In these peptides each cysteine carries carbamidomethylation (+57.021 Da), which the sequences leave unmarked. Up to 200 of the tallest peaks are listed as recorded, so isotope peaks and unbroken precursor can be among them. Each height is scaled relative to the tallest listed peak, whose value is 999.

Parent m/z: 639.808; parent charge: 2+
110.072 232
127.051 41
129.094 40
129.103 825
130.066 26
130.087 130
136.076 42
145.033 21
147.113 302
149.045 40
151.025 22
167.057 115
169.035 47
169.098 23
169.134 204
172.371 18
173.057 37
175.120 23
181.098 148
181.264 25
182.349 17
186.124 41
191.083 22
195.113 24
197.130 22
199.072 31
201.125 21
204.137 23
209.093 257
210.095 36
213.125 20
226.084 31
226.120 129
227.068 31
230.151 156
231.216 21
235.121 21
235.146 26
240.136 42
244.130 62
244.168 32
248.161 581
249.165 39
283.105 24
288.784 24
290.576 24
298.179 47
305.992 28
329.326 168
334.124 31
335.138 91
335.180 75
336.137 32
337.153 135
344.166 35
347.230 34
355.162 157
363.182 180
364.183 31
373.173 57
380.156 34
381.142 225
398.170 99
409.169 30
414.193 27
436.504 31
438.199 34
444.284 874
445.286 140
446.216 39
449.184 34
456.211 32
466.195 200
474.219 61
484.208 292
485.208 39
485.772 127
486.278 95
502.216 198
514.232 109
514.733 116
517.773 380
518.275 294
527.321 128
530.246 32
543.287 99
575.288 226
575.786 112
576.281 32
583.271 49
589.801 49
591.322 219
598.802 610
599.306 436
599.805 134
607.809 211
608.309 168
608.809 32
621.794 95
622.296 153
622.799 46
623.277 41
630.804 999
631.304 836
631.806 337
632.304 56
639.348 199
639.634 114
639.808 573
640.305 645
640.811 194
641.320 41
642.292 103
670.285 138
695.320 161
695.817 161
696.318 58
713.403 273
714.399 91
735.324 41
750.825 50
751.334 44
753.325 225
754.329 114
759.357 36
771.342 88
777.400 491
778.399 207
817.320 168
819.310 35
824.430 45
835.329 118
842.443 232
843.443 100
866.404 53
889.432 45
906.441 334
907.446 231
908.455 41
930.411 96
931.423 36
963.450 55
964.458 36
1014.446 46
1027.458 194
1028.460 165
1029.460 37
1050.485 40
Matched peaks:
m/z 147.113: y(1)
m/z 248.161: y(2)
m/z 347.230: y(3)
m/z 444.284: y(4)
m/z 591.322: y(5)
m/z 777.400: y(6)
m/z 906.441: y(7)
m/z 517.773: y(8)²⁺
m/z 575.288: y(9)²⁺
m/z 373.173: b(3)
m/z 502.216: b(4)
m/z 835.329: b(6)
m/z 129.103: y(1)-H2O
m/z 130.087: y(1)-NH3
m/z 230.151: y(2)-H2O
m/z 527.321: y(5)-CH4SO
m/z 713.403: y(6)-CH4SO
m/z 842.443: y(7)-CH4SO
m/z 485.772: y(8)-CH4SO²⁺
m/z 543.287: y(9)-CH4SO²⁺
m/z 227.068: b(2)-H2O
m/z 355.162: b(3)-H2O
m/z 484.208: b(4)-H2O
m/z 670.285: b(5)-H2O
m/z 336.137: b(5)-NH3²⁺
m/z 817.320: b(6)-H2O
m/z 409.169: b(6)-H2O²⁺
m/z 474.219: a(4)
m/z 607.809: parent-CH4SO²⁺
m/z 630.804: parent-H2O²⁺
m/z 639.808: parent²⁺
m/z 169.134: int. PV-CO
m/z 197.130: int. PV
m/z 201.125: int. VT
m/z 244.130: int. DK
m/z 298.179: int. PVT
m/z 334.124: int. WM[+15.9949]
m/z 344.166: int. M[+15.9949]PV
m/z 530.246: int. WM[+15.9949]PV
m/z 249.165: y(2) iso1
m/z 445.286: y(4) iso1
m/z 485.208: b(4)-H2O iso1
m/z 486.278: y(8)-CH4SO²⁺ iso1
m/z 518.275: y(8)²⁺ iso1
m/z 575.786: y(9)²⁺ iso1
m/z 608.309: parent-CH4SO²⁺ iso1
m/z 608.809: parent-CH4SO²⁺ iso2
m/z 631.304: parent-H2O²⁺ iso1
m/z 631.806: parent-H2O²⁺ iso2
m/z 632.304: parent-H2O²⁺ iso3
m/z 640.305: parent²⁺ iso1
m/z 640.811: parent²⁺ iso2
m/z 778.399: y(6) iso1
m/z 843.443: y(7)-CH4SO iso1
m/z 907.446: y(7) iso1
m/z 908.455: y(7) iso2
Putative peptide: EDKEWM[+15.9949]PVTK
Estimated confidence: confident, 99%
Not ruled out: -
Modified residues: oxidation on M6; Calculated mass: 1277.5962 Da; Intensity explained: 63%; Bonds covered: 9 of 9; Source protein: Small ribosomal subunit protein uS5 (RPS2, P15880); Taxon: Homo sapiens

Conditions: Sampled organism(s): Homo sapiens. Fragmentation method: HCD.